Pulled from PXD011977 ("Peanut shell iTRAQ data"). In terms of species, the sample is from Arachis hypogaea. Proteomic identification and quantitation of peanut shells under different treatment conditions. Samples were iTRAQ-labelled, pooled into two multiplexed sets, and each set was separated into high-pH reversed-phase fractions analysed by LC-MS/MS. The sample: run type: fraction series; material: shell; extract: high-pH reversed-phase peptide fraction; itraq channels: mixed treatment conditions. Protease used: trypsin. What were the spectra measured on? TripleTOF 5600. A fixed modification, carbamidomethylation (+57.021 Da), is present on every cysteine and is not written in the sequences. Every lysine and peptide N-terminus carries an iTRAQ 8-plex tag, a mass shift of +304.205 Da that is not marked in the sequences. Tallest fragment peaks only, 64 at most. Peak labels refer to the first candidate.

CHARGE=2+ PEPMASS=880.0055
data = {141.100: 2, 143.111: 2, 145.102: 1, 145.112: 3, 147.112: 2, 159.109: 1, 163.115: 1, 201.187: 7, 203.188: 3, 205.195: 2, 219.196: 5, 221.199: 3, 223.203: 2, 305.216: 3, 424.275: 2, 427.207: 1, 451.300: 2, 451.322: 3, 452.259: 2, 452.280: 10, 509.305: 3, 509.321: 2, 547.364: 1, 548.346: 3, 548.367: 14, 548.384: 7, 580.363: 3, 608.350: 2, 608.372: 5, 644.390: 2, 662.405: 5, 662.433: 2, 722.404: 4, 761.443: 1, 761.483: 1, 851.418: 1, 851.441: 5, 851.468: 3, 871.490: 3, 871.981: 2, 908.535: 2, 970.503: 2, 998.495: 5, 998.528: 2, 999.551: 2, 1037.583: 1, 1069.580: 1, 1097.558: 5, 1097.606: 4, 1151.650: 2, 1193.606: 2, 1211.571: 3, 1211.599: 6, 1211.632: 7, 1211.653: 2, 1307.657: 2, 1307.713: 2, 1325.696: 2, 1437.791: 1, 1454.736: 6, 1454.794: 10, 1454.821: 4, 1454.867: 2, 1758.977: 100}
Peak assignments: 451.322 = y(1), 548.367 = y(2), 662.405 = y(3), 761.483 = y(4), 908.535 = y(5), 1037.583 = y(6), 1151.650 = y(7), 1307.713 = y(9), 452.280 = b(1), 509.305 = b(2), 608.372 = b(3), 722.404 = b(4), 851.468 = b(5), 998.528 = b(6), 1097.606 = b(7), 1211.632 = b(8), 1193.606 = b(8)-H2O, 871.490 = parent-NH3^2
First choice: FGVNEFVNPK
Assignment confidence: 99%
PTMs: only the fixed ones
Chemical formula: C68[13C]14H127N19[15N]2O21
Precursor error: +2.2 ppm
Share of listed intensity explained: 24%
Cleavages seen: 9 of 9
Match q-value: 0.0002